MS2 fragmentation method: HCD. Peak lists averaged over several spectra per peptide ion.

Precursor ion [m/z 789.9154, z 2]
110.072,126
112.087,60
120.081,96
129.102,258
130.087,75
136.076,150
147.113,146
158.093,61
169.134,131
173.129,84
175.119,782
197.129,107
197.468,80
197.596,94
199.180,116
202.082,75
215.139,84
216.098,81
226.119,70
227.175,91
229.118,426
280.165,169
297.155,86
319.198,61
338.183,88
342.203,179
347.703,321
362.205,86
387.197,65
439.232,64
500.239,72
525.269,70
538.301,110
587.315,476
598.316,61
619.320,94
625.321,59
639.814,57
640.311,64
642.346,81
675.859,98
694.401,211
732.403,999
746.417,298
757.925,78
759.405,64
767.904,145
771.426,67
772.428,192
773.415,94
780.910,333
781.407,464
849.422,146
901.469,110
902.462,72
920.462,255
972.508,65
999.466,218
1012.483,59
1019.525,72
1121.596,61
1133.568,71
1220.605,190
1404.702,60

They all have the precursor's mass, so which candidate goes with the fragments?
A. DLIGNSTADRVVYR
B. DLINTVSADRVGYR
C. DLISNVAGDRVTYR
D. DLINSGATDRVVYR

Answer: C, DLISNVAGDRVTYR. Matched b and y ions per candidate: 8 for A, 8 for B, 12 for C and 8 for D.

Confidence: confident, 99%
Annotated peaks: y13²⁺ (732.403); y1 (175.119); prec-NH3²⁺ (781.407); b2 (229.118); prec-H2O²⁺ (780.910); y8-NH3 (920.462); y5 (694.401); y11-NH3 (1220.605); b3 (342.203); Y immonium (136.076); y7-NH3 (849.422); LI-CO internal (199.180); y4 (538.301); y12²⁺ (675.859); y11²⁺ (619.320); LI internal (227.175); y2 (338.183); b6 (642.346); SN internal (202.082); y9-NH3 (1019.525); y10-NH3 (1133.568); b5-H2O (525.269); y3 (439.232); y1-NH3 (158.093); R-NH3 immonium (112.087); b13 (1404.702); b6-NH3 (625.321)